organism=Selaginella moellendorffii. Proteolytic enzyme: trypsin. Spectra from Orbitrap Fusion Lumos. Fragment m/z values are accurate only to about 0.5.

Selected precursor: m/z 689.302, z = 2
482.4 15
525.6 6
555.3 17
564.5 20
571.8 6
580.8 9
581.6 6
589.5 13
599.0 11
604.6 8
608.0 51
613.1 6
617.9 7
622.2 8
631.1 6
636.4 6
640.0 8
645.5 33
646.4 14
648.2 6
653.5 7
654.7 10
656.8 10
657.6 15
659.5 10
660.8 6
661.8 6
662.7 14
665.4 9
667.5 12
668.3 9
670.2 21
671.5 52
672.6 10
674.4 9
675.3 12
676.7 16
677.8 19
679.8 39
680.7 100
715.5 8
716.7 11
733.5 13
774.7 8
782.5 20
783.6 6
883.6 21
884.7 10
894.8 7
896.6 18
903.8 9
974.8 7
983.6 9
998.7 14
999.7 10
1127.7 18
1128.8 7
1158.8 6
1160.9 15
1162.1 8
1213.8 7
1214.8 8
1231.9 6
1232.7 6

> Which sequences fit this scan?
YSEDTHYSFTK
Estimated confidence: 0.99

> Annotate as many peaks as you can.
482.4	y4
564.5	y9²⁺
608.0	y10²⁺
645.5	y5
646.4	y5+i
680.7	prec-H2O²⁺
715.5	b6-H2O
733.5	b6
782.5	y6
783.6	y6+i
883.6	y7
884.7	y7+i
896.6	b7
983.6	b8
998.7	y8
999.7	y8+i
1127.7	y9
1128.8	y9+i
1214.8	y10